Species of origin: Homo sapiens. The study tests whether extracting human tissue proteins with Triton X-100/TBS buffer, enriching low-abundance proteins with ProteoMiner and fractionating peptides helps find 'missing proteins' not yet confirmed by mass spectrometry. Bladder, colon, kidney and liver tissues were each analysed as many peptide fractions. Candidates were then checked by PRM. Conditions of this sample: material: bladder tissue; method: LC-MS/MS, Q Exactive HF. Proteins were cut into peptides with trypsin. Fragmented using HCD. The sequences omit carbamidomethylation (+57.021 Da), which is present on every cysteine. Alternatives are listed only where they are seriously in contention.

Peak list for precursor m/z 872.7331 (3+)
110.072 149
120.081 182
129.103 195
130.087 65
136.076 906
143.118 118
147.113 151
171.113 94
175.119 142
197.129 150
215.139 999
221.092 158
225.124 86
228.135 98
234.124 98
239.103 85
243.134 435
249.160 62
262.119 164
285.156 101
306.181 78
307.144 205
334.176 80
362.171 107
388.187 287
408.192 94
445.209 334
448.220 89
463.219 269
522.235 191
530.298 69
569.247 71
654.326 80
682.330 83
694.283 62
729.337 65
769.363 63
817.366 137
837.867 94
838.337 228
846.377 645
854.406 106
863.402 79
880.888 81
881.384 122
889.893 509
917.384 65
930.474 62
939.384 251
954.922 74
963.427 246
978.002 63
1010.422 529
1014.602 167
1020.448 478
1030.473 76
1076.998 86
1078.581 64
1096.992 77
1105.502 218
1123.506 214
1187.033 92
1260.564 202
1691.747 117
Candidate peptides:
1. EIYGINFSPNGYHIATGSGDNTCK as its M+1 isotope (highly likely)
Formula: C113H167N31O39S; Explained intensity: 85%; Backbone bonds with an ion: 17 of 23; Protein match: U4/U6 small nuclear ribonucleoprotein Prp4 (PRPF4, O43172); Location: 409-432; Residues whose order the peaks leave open: E1-I2, P9-Y12, G17-S18, G19-D20
Fragment annotation: 147.113 (y1) | 307.144 (y2) | 408.192 (y3) | 522.235 (y4) | 694.283 (y6) | 838.337 (y8) | 939.384 (y9) | 1010.422 (y10) | 1123.506 (y11) | 1260.564 (y12) | 1691.747 (y16) | 846.377 (y16^2) | 889.893 (y17^2) | 963.427 (y18^2) | 1020.448 (y19^2) | 1076.998 (y20^2) | 1105.502 (y21^2) | 1187.033 (y22^2) | 243.134 (b2) | 463.219 (b4) | 129.103 (y1-H2O) | 130.087 (y1-NH3) | 837.867 (y16-NH3^2) | 880.888 (y17-H2O^2) | 881.384 (y17-NH3^2) | 954.922 (y18-NH3^2) | 1096.992 (y21-NH3^2) | 225.124 (b2-H2O) | 388.187 (b3-H2O) | 445.209 (b4-H2O) | 215.139 (a2) | 143.118 (GI-CO internal) | 171.113 (GI internal) | 221.092 (YG internal) | 228.135 (IN internal) | 234.124 (NF-CO internal) | 262.119 (NF internal) | 285.156 (GIN internal) | 334.176 (IYG internal) | 448.220 (YGIN internal) | 569.247 (PNGYH internal) | 682.330 (PNGYHI internal) | 110.072 (Imm-H) | 120.081 (Imm-F) | 136.076 (Imm-Y)